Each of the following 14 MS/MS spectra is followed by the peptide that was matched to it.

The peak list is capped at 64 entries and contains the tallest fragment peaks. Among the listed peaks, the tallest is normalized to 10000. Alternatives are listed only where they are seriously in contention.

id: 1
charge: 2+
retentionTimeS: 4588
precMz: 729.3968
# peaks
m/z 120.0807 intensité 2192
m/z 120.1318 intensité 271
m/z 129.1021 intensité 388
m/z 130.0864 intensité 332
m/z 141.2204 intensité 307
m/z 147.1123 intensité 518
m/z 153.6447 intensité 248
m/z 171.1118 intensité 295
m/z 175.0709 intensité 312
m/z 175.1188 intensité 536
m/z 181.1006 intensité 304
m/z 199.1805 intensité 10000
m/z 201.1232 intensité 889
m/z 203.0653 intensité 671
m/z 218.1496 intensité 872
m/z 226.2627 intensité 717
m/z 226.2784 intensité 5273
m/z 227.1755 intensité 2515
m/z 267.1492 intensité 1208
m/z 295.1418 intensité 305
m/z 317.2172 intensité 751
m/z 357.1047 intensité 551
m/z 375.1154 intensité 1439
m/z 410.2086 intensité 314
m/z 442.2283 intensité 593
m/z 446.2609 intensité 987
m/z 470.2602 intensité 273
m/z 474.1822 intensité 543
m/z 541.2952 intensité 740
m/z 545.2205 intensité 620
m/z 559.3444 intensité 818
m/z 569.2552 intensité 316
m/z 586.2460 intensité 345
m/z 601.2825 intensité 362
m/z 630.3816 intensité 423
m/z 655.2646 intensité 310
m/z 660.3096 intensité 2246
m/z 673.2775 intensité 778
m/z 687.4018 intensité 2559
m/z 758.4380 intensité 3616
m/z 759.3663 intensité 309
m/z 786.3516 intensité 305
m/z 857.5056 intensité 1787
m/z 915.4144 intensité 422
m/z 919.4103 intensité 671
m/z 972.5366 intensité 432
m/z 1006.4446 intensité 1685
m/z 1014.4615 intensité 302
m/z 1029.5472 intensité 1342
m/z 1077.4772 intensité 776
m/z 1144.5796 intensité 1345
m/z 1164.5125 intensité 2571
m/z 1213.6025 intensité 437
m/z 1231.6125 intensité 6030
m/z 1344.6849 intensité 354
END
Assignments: a2 199.1805, y13 1231.6125, y8 758.4380, y7 687.4018, b2 227.1755, y9 857.5056, int SDGD 375.1154, y12 1144.5796, y11 1029.5472, y4 446.2609, y2-NH3 201.1232, y2 218.1496, y5 559.3444, y3 317.2172, int SD 203.0653, y1 147.1123, y13-H2O 1213.6025, y10 972.5366, y6 630.3816, y1-H2O 129.1021, b6 601.2825, y14 1344.6849, y1-NH3 130.0864, int SD-CO 175.0709, int VA 171.1118
Candidate peptides:
#1 LISDGDVAGAIEVAK, probability 99%
Modified residues: none
Matched intensity: 60%

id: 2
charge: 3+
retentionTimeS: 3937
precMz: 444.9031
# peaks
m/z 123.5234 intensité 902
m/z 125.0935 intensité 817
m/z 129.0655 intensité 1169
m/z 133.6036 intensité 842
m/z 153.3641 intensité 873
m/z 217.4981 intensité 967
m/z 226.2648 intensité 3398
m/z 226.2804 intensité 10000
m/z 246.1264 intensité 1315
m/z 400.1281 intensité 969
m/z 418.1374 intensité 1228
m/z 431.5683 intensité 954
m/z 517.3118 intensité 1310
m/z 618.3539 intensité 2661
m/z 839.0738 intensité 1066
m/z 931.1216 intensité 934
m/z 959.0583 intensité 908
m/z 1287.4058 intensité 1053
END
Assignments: y5 618.3539, y4 517.3118, b3 418.1374, b3-H2O 400.1281
Candidate peptides:
#1 EQC(+57.02)LALTTQLR, probability 90%
Modified residues: carbamidomethylation on C3
Matched intensity: 20%
Protein match: Photosystem I reaction center subunit II, chloroplastic (psaD, Q39615)
Location: 119-129

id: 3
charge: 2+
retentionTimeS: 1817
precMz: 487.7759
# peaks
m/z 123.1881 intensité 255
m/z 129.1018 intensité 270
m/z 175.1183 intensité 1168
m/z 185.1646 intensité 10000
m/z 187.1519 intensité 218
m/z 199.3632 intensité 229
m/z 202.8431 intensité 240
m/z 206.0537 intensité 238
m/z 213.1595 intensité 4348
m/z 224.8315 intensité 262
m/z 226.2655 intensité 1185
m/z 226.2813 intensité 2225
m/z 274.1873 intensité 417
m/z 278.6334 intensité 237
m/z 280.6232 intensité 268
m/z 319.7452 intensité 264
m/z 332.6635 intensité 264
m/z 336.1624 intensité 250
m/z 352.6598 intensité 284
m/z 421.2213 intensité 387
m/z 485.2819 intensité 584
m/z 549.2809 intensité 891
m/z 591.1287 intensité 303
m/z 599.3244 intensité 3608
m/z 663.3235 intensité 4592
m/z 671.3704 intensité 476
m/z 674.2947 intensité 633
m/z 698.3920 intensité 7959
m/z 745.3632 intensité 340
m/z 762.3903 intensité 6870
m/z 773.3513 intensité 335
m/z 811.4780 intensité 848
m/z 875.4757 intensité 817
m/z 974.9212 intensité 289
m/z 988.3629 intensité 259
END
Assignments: a2 185.1646, y6-CH4SO 698.3920, y6 762.3903, y5 663.3235, b2 213.1595, y5-CH4SO 599.3244, y1 175.1183, y4 549.2809, y7-CH4SO 811.4780, y7 875.4757, y4-CH4SO 485.2819, y2 274.1873, y3 421.2213, y6-NH3 745.3632
Candidate peptides:
#1 VIVNQM(+15.99)VR, probability 99%
Modified residues: oxidation on M6
Matched intensity: 83%
Protein match: DNA-directed RNA polymerase subunit beta N-terminal section (rpoB1, Q8HTL6)
Location: 233-240

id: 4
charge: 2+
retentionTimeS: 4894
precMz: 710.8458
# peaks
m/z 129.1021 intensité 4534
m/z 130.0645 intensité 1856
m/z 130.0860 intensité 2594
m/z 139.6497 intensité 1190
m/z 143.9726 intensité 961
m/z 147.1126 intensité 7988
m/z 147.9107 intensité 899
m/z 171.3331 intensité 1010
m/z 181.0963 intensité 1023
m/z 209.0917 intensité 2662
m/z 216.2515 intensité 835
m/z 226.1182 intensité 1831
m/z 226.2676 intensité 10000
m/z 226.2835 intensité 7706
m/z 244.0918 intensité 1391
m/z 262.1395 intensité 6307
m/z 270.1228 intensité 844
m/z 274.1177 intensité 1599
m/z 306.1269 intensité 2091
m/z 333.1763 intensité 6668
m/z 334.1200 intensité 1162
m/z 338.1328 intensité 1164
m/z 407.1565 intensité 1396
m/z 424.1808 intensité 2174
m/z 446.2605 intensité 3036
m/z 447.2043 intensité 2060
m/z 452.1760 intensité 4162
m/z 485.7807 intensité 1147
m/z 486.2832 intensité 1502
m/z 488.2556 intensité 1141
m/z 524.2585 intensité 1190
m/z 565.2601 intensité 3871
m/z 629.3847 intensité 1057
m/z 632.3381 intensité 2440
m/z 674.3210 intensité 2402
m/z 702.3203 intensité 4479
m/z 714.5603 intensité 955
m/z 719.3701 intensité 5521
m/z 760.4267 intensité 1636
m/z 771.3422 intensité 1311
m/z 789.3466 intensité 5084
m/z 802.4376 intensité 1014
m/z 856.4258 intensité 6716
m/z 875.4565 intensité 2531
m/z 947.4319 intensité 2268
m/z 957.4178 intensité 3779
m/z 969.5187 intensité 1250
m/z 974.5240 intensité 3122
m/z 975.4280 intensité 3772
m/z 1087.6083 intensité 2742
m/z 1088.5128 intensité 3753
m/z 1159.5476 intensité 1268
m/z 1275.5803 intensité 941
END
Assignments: y1 147.1126, y7 856.4258, y3 333.1763, y2 262.1395, y6 719.3701, b7 789.3466, y1-H2O 129.1021, b6 702.3203, b4 452.1760, b5 565.2601, b8-H2O 957.4178, b8 975.4280, b9 1088.5128, y4 446.2605, b2 209.0917, y1-NH3 130.0860, y5 632.3381, a6 674.3210, a8 947.4319, a4 424.1808, int SW 274.1177, int EN 244.0918, b7-H2O 771.3422, b10 1159.5476, y8 969.5187, int LHSW 524.2585, b3 338.1328, a2 181.0963
Candidate peptides:
#1 (-17.03)-QPENLHSWLADK, probability 99%
Modified residues: cyclisation to pyroglutamate on the N-terminus
Matched intensity: 65%
Protein match: Eukaryotic translation initiation factor 3 subunit B (CHLRE_03g190100v5, A8IRV6)
Location: 175-186

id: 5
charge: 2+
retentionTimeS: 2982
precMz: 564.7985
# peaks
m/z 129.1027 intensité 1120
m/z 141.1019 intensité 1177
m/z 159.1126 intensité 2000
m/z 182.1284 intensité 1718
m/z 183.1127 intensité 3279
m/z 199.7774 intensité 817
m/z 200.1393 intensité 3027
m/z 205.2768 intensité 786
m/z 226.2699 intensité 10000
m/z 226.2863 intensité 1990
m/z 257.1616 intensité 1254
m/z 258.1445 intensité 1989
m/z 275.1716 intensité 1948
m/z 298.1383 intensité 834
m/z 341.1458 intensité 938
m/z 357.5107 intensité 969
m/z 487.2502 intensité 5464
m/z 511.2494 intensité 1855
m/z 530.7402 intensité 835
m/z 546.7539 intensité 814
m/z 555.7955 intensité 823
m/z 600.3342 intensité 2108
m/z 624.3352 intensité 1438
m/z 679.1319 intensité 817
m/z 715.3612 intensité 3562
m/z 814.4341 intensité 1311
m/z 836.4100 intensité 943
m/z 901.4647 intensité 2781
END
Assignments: y4 487.2502, y6 715.3612, a2 200.1393, y8 901.4647, y5 600.3342, y2-NH3 258.1445, y2 275.1716, b5-H2O 511.2494, b6-H2O 624.3352, y7 814.4341, y2-H2O 257.1616, y1-H2O 129.1027, b8-H2O 836.4100, int PDQ 341.1458, b3-NH3 298.1383, prec-H2O(2+) 555.7955
Candidate peptides:
#1 QVSVDLPDQK, probability 99%
Modified residues: none
Matched intensity: 55%
Protein match: AAA+ ATPase domain-containing protein (CHLRE_17g720050v5, A8J6C7)
Location: 380-389

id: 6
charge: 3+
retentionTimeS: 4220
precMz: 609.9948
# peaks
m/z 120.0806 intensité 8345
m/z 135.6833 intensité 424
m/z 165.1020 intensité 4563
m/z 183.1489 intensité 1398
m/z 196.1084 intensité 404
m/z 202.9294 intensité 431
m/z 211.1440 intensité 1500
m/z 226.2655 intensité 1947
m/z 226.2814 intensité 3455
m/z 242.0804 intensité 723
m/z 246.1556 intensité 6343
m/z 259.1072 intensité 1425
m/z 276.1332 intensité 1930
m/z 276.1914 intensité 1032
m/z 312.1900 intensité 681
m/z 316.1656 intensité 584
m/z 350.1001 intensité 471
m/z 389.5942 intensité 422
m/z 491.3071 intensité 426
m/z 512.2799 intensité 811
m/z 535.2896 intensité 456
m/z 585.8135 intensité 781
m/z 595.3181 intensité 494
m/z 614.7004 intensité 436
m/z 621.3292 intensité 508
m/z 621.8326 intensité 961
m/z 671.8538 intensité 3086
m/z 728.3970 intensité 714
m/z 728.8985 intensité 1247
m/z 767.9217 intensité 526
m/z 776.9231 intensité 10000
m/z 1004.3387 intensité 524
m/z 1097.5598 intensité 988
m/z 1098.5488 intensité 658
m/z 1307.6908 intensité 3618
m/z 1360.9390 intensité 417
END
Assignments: y15(2+) 776.9231, F immonium 120.0806, y2 246.1556, y13(2+) 671.8538, b2 276.1332, int PL 211.1440, b2-NH3 259.1072, int PL-CO 183.1489, y14(2+)+i 728.8985, y11(2+) 585.8135, y14(2+) 728.3970, int PLT 312.1900, y15-H2O(2+) 767.9217, y12(2+) 621.3292, y10(2+) 535.2896
Candidate peptides:
#1 FQPLTATELAAARPDAR, probability 90%
Modified residues: none
Matched intensity: 62%
Protein match: Uncharacterized protein (CHLRE_02g088050v5, A0A2K3E136)
Location: 50-66

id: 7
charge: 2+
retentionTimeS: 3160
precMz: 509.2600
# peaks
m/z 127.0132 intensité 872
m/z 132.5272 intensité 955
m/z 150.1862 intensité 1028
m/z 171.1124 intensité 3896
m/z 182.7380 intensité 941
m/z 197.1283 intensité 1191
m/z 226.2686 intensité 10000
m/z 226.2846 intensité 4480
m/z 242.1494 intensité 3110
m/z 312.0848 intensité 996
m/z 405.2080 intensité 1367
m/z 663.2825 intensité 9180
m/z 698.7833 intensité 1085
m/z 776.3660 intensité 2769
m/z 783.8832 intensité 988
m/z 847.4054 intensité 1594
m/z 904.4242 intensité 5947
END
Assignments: y5 663.2825, y8 904.4242, b2 171.1124, b3 242.1494, y6 776.3660, y7 847.4054
Candidate peptides:
#1 LGALEAQC(+57.02)R, probability 99%
Modified residues: carbamidomethylation on C8
Matched intensity: 53%
Protein match: Uncharacterized protein (CHLRE_01g041850v5, A0A2K3E7H0)
Location: 94-102

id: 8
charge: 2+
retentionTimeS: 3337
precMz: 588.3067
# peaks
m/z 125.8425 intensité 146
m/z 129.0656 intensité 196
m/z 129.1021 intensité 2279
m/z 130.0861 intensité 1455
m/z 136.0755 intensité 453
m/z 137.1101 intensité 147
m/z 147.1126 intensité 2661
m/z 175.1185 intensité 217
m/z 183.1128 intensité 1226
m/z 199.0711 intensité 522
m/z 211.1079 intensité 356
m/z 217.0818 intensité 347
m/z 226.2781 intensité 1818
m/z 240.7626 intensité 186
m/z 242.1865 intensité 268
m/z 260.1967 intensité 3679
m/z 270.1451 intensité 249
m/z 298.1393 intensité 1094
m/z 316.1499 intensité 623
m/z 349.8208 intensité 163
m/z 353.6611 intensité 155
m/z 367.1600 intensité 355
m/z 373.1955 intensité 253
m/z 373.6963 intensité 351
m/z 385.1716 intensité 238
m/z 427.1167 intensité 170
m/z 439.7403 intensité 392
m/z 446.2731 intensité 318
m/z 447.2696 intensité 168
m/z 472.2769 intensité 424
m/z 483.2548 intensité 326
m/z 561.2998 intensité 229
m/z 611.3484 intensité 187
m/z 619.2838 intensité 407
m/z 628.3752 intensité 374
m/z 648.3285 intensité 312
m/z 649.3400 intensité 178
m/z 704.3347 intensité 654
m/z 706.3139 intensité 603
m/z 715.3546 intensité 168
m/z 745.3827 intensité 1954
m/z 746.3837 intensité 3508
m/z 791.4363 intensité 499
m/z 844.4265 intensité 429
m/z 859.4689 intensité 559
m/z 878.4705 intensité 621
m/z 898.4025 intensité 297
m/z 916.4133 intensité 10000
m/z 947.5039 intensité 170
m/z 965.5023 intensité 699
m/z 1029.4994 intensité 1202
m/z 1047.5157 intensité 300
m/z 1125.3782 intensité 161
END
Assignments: b8 916.4133, y2 260.1967, y1 147.1126, y1-H2O 129.1021, y1-NH3 130.0861, a2 183.1128, b9 1029.4994, b3 298.1393, y8 965.5023, b6 704.3347, y7 878.4705, y6 791.4363, Y immonium 136.0755, y4 472.2769, y7(2+) 439.7403, y5 628.3752, b2 211.1079, b4-H2O 367.1600, y8(2+) 483.2548, b8-H2O 898.4025, y2-H2O 242.1865, a3 270.1451, b4 385.1716, y5-NH3 611.3484
Candidate peptides:
#1 (-17.03)-QVSSYRPDLK, probability 99%
Modified residues: cyclisation to pyroglutamate on the N-terminus
Matched intensity: 67%
Protein match: Ribosomal eL28/Mak16 domain-containing protein (CHLRE_11g467578v5, A0A2K3D7C4)
Location: 95-104

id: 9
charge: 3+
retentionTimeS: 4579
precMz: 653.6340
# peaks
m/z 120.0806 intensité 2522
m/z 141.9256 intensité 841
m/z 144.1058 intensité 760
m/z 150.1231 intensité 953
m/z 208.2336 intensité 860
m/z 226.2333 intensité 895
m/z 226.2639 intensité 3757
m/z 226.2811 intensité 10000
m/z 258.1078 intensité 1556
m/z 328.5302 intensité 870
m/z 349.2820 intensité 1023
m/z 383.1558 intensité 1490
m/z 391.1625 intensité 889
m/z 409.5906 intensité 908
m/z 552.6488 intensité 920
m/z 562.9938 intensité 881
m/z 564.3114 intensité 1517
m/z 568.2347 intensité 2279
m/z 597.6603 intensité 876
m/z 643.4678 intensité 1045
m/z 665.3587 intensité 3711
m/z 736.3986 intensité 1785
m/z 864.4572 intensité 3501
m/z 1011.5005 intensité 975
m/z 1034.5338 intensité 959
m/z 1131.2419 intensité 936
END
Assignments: y5 665.3587, y7 864.4572, F immonium 120.0806, b6-H2O 568.2347, y6 736.3986, b2 258.1078, y4 564.3114, b4-NH3 383.1558, y8 1011.5005, int DFQ 391.1625
Candidate peptides:
#1 QEAAADFQSM(+15.99)QATFLER, probability 90%
Modified residues: oxidation on M10
Matched intensity: 43%
Protein match: Rubisco LSMT substrate-binding domain-containing protein (CHLRE_09g388500v5, A0A2K3DDP1)
Location: 189-205

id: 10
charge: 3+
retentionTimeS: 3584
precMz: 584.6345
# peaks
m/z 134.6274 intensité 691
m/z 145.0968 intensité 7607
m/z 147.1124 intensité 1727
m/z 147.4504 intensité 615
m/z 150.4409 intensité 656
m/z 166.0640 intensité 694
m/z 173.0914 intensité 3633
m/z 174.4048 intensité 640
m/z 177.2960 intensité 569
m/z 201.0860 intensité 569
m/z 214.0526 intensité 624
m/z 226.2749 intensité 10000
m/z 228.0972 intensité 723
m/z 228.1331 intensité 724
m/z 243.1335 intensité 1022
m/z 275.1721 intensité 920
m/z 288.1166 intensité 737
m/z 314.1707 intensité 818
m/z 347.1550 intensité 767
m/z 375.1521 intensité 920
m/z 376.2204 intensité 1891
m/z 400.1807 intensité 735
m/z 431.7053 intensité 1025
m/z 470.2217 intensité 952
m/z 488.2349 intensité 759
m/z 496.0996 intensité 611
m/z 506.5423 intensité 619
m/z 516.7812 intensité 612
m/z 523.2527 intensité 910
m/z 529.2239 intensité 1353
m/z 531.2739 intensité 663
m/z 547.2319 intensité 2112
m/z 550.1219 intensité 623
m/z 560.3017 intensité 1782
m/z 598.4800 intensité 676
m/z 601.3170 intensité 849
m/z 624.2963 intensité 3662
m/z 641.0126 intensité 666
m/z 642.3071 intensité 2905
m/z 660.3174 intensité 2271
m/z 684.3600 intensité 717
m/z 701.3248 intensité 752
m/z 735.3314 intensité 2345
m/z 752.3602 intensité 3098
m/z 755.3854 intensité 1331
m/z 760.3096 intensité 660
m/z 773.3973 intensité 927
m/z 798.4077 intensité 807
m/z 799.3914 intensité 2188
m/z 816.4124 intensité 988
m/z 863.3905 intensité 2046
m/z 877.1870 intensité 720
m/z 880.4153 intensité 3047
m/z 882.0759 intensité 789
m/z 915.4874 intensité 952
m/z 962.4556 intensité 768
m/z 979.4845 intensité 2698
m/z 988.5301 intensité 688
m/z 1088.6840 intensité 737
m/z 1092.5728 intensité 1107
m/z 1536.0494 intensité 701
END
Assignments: a2 145.0968, y5 624.2963, b2 173.0914, y6 752.3602, y7 880.4153, b7-H2O 642.3071, y8 979.4845, y6-NH3 735.3314, b7 660.3174, b6 547.2319, y7-NH3 863.3905, y3 376.2204, y5-CH4SO 560.3017, y1 147.1124, b6-H2O 529.2239, b8-H2O 755.3854, y9 1092.5728, y7-H2O(2+) 431.7053, int EL 243.1335, y8-CH4SO 915.4874, b8 773.3973, y2 275.1721, int SSAE 375.1521, y4 523.2527, int AEL 314.1707, y8-NH3 962.4556, b4 347.1550, int SAE 288.1166, b5-H2O 400.1807, int VQ 228.1331, int AE 201.0860
Candidate peptides:
#1 TASSAELLVQQTM(+15.99)TQK, probability 99%
Modified residues: oxidation on M13
Matched intensity: 64%
Protein match: Uncharacterized protein (CHLRE_03g165950v5, A8IFD3)
Location: 353-368

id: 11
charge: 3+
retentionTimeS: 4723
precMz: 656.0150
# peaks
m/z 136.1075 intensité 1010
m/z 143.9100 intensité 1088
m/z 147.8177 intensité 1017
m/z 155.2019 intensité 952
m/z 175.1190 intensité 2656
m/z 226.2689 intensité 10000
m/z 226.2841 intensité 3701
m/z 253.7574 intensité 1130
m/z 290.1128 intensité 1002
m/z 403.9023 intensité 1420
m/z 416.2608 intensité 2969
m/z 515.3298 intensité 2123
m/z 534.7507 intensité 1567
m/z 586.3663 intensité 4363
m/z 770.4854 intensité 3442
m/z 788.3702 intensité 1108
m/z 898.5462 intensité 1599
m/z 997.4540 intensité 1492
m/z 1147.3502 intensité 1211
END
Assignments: y6 586.3663, y8 770.4854, y4 416.2608, y1 175.1190, y5 515.3298, y9 898.5462, b12 997.4540
Candidate peptides:
#1 LPEGAAAADGSGAQLAAVGALR, probability 90%
Modified residues: none
Matched intensity: 43%
Protein match: Bms1-type G domain-containing protein (CHLRE_16g673700v5, A0A2K3CVJ5)
Location: 780-801

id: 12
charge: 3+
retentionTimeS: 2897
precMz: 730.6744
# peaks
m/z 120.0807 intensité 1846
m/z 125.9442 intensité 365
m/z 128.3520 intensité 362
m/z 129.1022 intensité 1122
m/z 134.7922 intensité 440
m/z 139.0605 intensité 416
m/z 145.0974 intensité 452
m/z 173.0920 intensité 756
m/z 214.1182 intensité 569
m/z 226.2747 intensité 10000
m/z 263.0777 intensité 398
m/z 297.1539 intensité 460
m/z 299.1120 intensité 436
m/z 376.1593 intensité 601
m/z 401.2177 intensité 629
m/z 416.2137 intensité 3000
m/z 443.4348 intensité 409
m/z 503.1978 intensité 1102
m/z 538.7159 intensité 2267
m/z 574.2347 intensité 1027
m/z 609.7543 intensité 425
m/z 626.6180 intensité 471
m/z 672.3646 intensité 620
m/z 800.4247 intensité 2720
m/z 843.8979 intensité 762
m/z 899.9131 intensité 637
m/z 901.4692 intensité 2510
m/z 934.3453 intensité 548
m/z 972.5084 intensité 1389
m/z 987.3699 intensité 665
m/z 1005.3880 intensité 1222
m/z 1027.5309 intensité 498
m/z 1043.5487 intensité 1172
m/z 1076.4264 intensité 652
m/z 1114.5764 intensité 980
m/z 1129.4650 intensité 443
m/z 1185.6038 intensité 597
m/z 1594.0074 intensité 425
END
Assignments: y4 416.2137, y9 800.4247, y10 901.4692, F immonium 120.0807, y11 972.5084, b10 1005.3880, y12 1043.5487, y1-H2O 129.1022, y13 1114.5764, y19(2+) 843.8979, int AT 173.0920, b10-H2O 987.3699, b11 1076.4264, y7 672.3646, b4 376.1593, y14 1185.6038, int AAA 214.1182, b9 934.3453, int AT-CO 145.0974, b12-H2O 1129.4650
Candidate peptides:
#1 FGGNQADDEAAAAATAGGAKPGDK, probability 90%
Modified residues: none
Matched intensity: 52%
Protein match: methionine--tRNA ligase (CHLRE_02g087950v5, A0A2K3E124)
Location: 759-782

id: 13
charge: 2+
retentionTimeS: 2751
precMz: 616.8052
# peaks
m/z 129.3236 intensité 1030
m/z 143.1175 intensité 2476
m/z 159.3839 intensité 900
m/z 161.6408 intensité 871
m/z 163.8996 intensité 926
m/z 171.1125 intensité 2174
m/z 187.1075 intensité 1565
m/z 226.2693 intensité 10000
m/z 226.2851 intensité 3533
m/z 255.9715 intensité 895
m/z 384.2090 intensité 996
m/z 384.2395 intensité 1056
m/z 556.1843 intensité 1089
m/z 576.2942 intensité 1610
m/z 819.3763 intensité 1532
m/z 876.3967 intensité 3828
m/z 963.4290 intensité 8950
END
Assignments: y9 963.4290, y8 876.3967, a2 143.1175, b2 171.1125, y4 576.2942, int VS 187.1075, y7 819.3763
Candidate peptides:
#1 GLVSGGADC(+57.02)QLR, probability 90%
Modified residues: carbamidomethylation on C9
Matched intensity: 51%

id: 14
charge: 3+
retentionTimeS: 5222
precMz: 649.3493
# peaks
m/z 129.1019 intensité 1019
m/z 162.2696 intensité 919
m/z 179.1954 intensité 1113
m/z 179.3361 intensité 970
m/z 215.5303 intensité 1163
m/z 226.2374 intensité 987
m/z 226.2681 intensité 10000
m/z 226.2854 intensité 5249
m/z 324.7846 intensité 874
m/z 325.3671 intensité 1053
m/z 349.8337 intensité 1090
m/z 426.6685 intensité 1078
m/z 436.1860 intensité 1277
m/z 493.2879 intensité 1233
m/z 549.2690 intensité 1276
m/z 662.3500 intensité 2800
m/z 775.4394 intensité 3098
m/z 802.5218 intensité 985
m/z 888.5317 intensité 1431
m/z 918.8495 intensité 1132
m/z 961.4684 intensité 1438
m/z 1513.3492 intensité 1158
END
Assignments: y6 775.4394, y5 662.3500, b8 961.4684, y7 888.5317, y3 436.1860, y4 549.2690, y8(2+) 493.2879, y1-H2O 129.1019
Candidate peptides:
#1 TM(+15.99)KVELENPLILIC(+57.02)EK, probability 90%
Modified residues: oxidation on M2 and carbamidomethylation on C14
Matched intensity: 33%
Protein match: Mitochondrial chaperonin 60 (cpn60C, I2FKQ9)
Location: 237-252

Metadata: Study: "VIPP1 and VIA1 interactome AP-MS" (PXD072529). The study's record names Synechocystis sp. PCC 6803 and Chlamydomonas reinhardtii. Digestion: trypsin. Fragmentation type: HCD.